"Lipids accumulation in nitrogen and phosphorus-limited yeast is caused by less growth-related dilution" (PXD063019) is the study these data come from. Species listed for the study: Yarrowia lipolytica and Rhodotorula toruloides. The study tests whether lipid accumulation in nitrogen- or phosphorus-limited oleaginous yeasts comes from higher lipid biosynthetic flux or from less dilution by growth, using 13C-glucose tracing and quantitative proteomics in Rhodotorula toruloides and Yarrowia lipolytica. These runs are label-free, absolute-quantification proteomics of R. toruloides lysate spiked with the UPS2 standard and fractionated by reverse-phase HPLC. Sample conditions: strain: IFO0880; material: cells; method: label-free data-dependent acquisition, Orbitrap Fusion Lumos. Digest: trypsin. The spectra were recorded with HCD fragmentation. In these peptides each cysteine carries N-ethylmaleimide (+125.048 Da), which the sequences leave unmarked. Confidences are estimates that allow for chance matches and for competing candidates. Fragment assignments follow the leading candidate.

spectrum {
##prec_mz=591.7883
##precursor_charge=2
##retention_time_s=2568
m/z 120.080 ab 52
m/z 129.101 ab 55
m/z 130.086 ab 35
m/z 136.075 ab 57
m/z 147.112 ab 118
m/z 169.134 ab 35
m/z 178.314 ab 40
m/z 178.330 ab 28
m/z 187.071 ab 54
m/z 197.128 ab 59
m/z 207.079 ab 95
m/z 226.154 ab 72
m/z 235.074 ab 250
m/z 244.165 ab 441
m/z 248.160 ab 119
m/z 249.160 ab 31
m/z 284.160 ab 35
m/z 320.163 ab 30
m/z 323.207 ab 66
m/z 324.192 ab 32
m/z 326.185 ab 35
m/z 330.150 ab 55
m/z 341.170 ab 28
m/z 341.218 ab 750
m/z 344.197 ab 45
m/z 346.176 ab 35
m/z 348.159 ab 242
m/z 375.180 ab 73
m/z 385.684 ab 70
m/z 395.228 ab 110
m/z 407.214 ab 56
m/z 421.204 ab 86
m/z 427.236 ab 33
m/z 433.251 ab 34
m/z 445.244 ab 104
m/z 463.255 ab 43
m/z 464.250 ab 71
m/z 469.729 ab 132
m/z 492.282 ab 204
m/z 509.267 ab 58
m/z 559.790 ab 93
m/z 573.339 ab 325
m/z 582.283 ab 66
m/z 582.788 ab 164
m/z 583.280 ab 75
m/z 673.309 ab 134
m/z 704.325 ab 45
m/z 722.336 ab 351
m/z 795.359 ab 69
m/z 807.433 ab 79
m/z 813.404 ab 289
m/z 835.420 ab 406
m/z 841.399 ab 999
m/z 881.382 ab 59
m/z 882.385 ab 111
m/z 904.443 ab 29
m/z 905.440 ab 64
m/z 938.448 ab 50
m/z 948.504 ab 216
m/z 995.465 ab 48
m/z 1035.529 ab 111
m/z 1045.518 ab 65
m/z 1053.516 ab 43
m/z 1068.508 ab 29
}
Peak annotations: {"147.11": "y1", "244.17": "y2", "464.25": "y4", "722.34": "y6", "835.42": "y7", "948.50": "y8", "1035.53": "y9", "235.07": "b2", "348.16": "b3", "129.10": "y1-H2O", "130.09": "y1-NH3", "226.15": "y2-H2O", "704.33": "y6-H2O", "509.27": "y9-H2O++", "284.16": "b3-CH4SO", "330.15": "b3-H2O", "207.08": "a2", "320.16": "a3", "559.79": "precursor-CH4SO++", "582.79": "precursor-H2O++", "583.28": "precursor-NH3++", "136.08": "imm. Y"}
Possible peptides:
* M[+15.9949]SLIEEGYPK [almost certain]
Elemental formula: C52H83N11O18S
Calculated monoisotopic mass: 1181.5638 Da
Error: -1.5 ppm
Explained intensity: 39%
Backbone bonds with an ion: 7 of 9
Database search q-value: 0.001
Observed mass: 1181.562 Da
Stretches of unproven order: G7-Y8